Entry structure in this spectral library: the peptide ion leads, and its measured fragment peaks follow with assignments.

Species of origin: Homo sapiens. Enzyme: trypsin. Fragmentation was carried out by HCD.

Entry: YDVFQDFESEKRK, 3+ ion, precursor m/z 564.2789
* mass=110.072;height=4
* mass=119.050;height=6
* mass=120.082;height=35 [imm(F)]
* mass=129.103;height=9 [y1-H2O]
* mass=136.077;height=100 [imm(Y)]
* mass=147.045;height=4
* mass=147.114;height=5 [y1]
* mass=165.104;height=8
* mass=175.120;height=3
* mass=187.109;height=7 [internal-DV-CO]
* mass=199.182;height=8
* mass=207.114;height=6
* mass=215.104;height=6 [internal-DV]
* mass=217.139;height=15
* mass=219.152;height=11 [internal-VF-CO]
* mass=233.094;height=24
* mass=244.095;height=5 [internal-QD]
* mass=245.134;height=10
* mass=247.146;height=4 [internal-VF]
* mass=251.105;height=32 [a2]
* mass=259.110;height=3
* mass=276.137;height=11 [internal-FQ]
* mass=279.100;height=54 [b2]
* mass=303.217;height=8 [y2]
* mass=322.189;height=4
* mass=373.667;height=5
* mass=378.168;height=8 [b3]
* mass=391.164;height=12 [internal-FQD]
* mass=431.311;height=12 [y3]
* mass=462.255;height=11 [y7²⁺]
* mass=510.752;height=4
* mass=511.238;height=5
* mass=519.767;height=15 [y8²⁺]
* mass=558.613;height=4
* mass=566.279;height=4
* mass=574.794;height=17 [y9-H2O²⁺]
* mass=575.287;height=29 [y9-NH3²⁺]
* mass=583.799;height=27 [y9²⁺]
* mass=593.287;height=6
* mass=605.337;height=7
* mass=639.816;height=7
* mass=642.821;height=5
* mass=647.388;height=14 [y5]
* mass=648.316;height=7
* mass=648.823;height=8 [y10-NH3²⁺]
* mass=657.333;height=74 [y10²⁺]
* mass=698.359;height=6 [y11-NH3²⁺]
* mass=700.334;height=3
* mass=706.867;height=49 [y11²⁺]
* mass=726.392;height=5
* mass=755.373;height=5 [y12-H2O²⁺]
* mass=755.874;height=8 [y12-NH3²⁺]
* mass=764.382;height=39 [y12²⁺]
* mass=768.398;height=9
* mass=776.431;height=13 [y6]
* mass=795.407;height=3
* mass=848.434;height=3
* mass=881.484;height=10
* mass=910.427;height=5
* mass=923.502;height=18 [y7]
* mass=1020.514;height=4 [y8-H2O]
* mass=1038.532;height=27 [y8]
* mass=1166.594;height=11 [y9]
* mass=1313.665;height=3 [y10]
Posterior probability: 99%

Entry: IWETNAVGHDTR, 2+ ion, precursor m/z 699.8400
* mass=113.107;height=4
* mass=130.065;height=5
* mass=132.081;height=7
* mass=141.102;height=52
* mass=159.091;height=14 [imm(W)]
* mass=170.060;height=3
* mass=175.119;height=8 [y1]
* mass=187.086;height=9
* mass=197.128;height=3
* mass=216.099;height=5 [internal-TN]
* mass=272.175;height=46 [a2]
* mass=276.166;height=96 [y2]
* mass=285.009;height=5
* mass=287.135;height=4 [internal-TNA]
* mass=288.134;height=3 [internal-WE-CO]
* mass=299.061;height=3
* mass=299.101;height=5
* mass=300.170;height=55 [b2]
* mass=312.155;height=3
* mass=316.128;height=11 [internal-WE]
* mass=327.129;height=3
* mass=355.069;height=15
* mass=391.193;height=10 [y3]
* mass=398.166;height=3
* mass=399.167;height=3 [internal-WET-H2O]
* mass=416.178;height=4 [internal-ETNA]
* mass=417.176;height=7 [internal-WET]
* mass=429.212;height=13 [b3]
* mass=485.738;height=10 [y9²⁺]
* mass=512.243;height=3
* mass=528.251;height=12 [y4]
* mass=532.249;height=3
* mass=541.255;height=7 [y10-H2O²⁺]
* mass=550.257;height=10 [y10²⁺]
* mass=568.246;height=3 [y5-NH3]
* mass=585.273;height=66 [y5]
* mass=602.255;height=4
* mass=625.784;height=4
* mass=626.282;height=5
* mass=634.293;height=5 [y11-H2O²⁺]
* mass=634.787;height=15 [y11-NH3²⁺]
* mass=643.299;height=27 [y11²⁺]
* mass=654.353;height=3
* mass=656.307;height=4
* mass=670.317;height=4
* mass=678.325;height=7
* mass=684.340;height=42 [y6]
* mass=690.836;height=6 [prec-H2O²⁺]
* mass=691.331;height=10 [prec-NH3²⁺]
* mass=695.317;height=4
* mass=715.338;height=8 [b6]
* mass=755.377;height=32 [y7]
* mass=824.354;height=4
* mass=852.391;height=4 [y8-NH3]
* mass=869.420;height=37 [y8]
* mass=921.987;height=4
* mass=953.448;height=5 [y9-NH3]
* mass=970.468;height=72 [y9]
* mass=1010.431;height=5
* mass=1081.502;height=15 [y10-H2O]
* mass=1099.511;height=100 [y10]
* mass=1123.510;height=12 [b10]
* mass=1285.577;height=7 [y11]
* mass=1286.599;height=6
Posterior probability: 99%

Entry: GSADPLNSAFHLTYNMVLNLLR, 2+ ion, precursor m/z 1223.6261
* mass=110.071;height=4 [imm(H)]
* mass=138.055;height=3
* mass=175.119;height=20 [y1]
* mass=183.149;height=5 [internal-PL-CO]
* mass=211.144;height=4 [internal-PL]
* mass=263.139;height=6
* mass=288.202;height=5 [y2]
* mass=325.186;height=14 [internal-PLN]
* mass=331.124;height=6 [b4]
* mass=334.176;height=12
* mass=342.129;height=3
* mass=401.287;height=6 [y3]
* mass=412.218;height=4 [internal-PLNS]
* mass=428.178;height=5 [b5]
* mass=483.258;height=4 [internal-PLNSA]
* mass=515.329;height=10 [y4]
* mass=541.262;height=7 [b6]
* mass=628.414;height=13 [y5]
* mass=630.326;height=4 [internal-PLNSAF]
* mass=638.283;height=4 [b7-NH3]
* mass=655.304;height=8 [b7]
* mass=725.312;height=4 [b8-NH3]
* mass=727.483;height=8 [y6]
* mass=742.335;height=7 [b8]
* mass=767.381;height=7
* mass=778.343;height=3
* mass=795.363;height=5 [b9-H2O]
* mass=796.346;height=5 [b9-NH3]
* mass=813.371;height=9 [b9]
* mass=858.523;height=6 [y7]
* mass=880.469;height=6
* mass=896.465;height=4
* mass=896.980;height=6
* mass=942.436;height=3 [b10-H2O]
* mass=943.421;height=5 [b10-NH3]
* mass=953.505;height=8 [y16²⁺]
* mass=954.002;height=12 [y16²⁺+i]
* mass=960.438;height=8 [b10]
* mass=972.563;height=13 [y8]
* mass=1049.569;height=6 [y18-H2O²⁺]
* mass=1050.061;height=14 [y18-NH3²⁺]
* mass=1058.573;height=100 [y18²⁺]
* mass=1069.511;height=4 [a11]
* mass=1097.501;height=17 [b11]
* mass=1116.092;height=4 [y19²⁺]
* mass=1116.585;height=7 [y19²⁺+i]
* mass=1135.631;height=16 [y9]
* mass=1152.096;height=4
* mass=1182.597;height=4 [a12]
* mass=1206.117;height=5
* mass=1210.584;height=16 [b12]
* mass=1214.639;height=12
* mass=1215.126;height=36 [prec-NH3²⁺]
* mass=1236.677;height=41 [y10]
* mass=1311.636;height=7 [b13]
* mass=1312.635;height=8 [b13+i]
* mass=1313.621;height=3
* mass=1349.763;height=31 [y11]
* mass=1486.819;height=39 [y12]
* mass=1633.893;height=21 [y13]
* mass=1704.922;height=9 [y14]
* mass=1791.955;height=11 [y15]
* mass=1905.994;height=5 [y16]
* mass=1907.984;height=4
Posterior probability: 99%

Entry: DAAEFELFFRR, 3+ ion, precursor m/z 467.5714
* mass=102.055;height=18 [imm(E)]
* mass=110.071;height=6
* mass=112.087;height=8 [imm(R-NH3)]
* mass=114.055;height=5
* mass=115.087;height=7
* mass=120.081;height=78 [imm(F)]
* mass=129.102;height=11
* mass=136.076;height=14
* mass=137.116;height=10
* mass=141.066;height=18
* mass=141.102;height=4
* mass=142.050;height=4
* mass=143.118;height=8
* mass=147.112;height=4
* mass=155.081;height=6
* mass=155.128;height=4
* mass=157.133;height=4
* mass=158.092;height=6 [y1-NH3]
* mass=159.076;height=100 [a2]
* mass=171.112;height=4
* mass=173.092;height=20 [internal-AE-CO]
* mass=173.128;height=5
* mass=175.119;height=49 [y1]
* mass=185.128;height=9
* mass=187.071;height=46 [b2]
* mass=187.106;height=4
* mass=187.144;height=4
* mass=197.128;height=8
* mass=199.180;height=6
* mass=200.139;height=4
* mass=201.087;height=23 [internal-AE]
* mass=201.123;height=13
* mass=215.139;height=9 [internal-EL-CO]
* mass=231.113;height=10
* mass=233.164;height=6 [internal-LF-CO]
* mass=243.133;height=4 [internal-EL]
* mass=249.123;height=25 [internal-EF-CO]
* mass=258.107;height=5 [b3]
* mass=259.108;height=6 [internal-EF-H2O]
* mass=261.159;height=3 [internal-LF]
* mass=277.118;height=21 [internal-EF]
* mass=313.180;height=4 [y4²⁺]
* mass=348.155;height=5 [internal-AEF]
* mass=369.723;height=17 [y5²⁺]
* mass=388.150;height=4
* mass=390.202;height=5 [internal-FEL]
* mass=434.246;height=9 [y6²⁺]
* mass=461.261;height=12 [y3-NH3]
* mass=469.255;height=4
* mass=478.285;height=3 [y3]
* mass=507.779;height=33 [y7²⁺]
* mass=563.294;height=10 [y8-H2O²⁺]
* mass=565.324;height=4
* mass=572.300;height=19 [y8²⁺]
* mass=582.338;height=4
* mass=607.818;height=29 [y9²⁺]
* mass=608.324;height=40 [y4-NH3]
* mass=625.356;height=5 [y4]
* mass=721.414;height=14 [y5-NH3]
* mass=738.440;height=4 [y5]
* mass=850.456;height=10 [y6-NH3]
* mass=858.450;height=3
* mass=997.520;height=6 [y7-NH3]
* mass=1058.527;height=4
Posterior probability: 99%